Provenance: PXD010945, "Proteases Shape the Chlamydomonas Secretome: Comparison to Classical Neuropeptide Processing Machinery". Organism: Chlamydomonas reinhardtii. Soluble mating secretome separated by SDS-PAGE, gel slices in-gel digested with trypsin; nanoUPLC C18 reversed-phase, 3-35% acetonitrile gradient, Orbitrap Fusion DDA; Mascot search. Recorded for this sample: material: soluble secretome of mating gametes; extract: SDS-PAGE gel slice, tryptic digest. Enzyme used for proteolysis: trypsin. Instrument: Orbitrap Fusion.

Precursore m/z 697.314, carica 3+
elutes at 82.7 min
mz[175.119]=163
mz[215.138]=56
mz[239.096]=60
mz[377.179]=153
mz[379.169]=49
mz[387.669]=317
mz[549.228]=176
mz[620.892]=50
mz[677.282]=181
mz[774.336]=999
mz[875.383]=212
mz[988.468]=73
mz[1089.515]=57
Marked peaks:
m/z 175.12: y1+
m/z 377.18: y3+
m/z 549.23: y5+
m/z 677.28: y6+
m/z 774.34: y7+
m/z 387.67: y7++
m/z 875.38: y8+
m/z 988.47: y9+
m/z 1089.52: y10+
m/z 215.14: int IT
Rank 1: SGYSGASYDITLTPQGDSDR
Estimated probability: 90%
Formula: C87H132N24O36
Theoretical neutral mass: 2088.9236 Da
Intensity explained: 94%
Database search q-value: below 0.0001
From protein: Hydroxyproline-rich glycoprotein (CHLRE_02g089450v5, A0A2K3E152)
Protein's organism: Chlamydomonas reinhardtii
Observed mass: 2088.920 Da
Residues the ladder does not order: S1-I10, G16-D17, S18-D19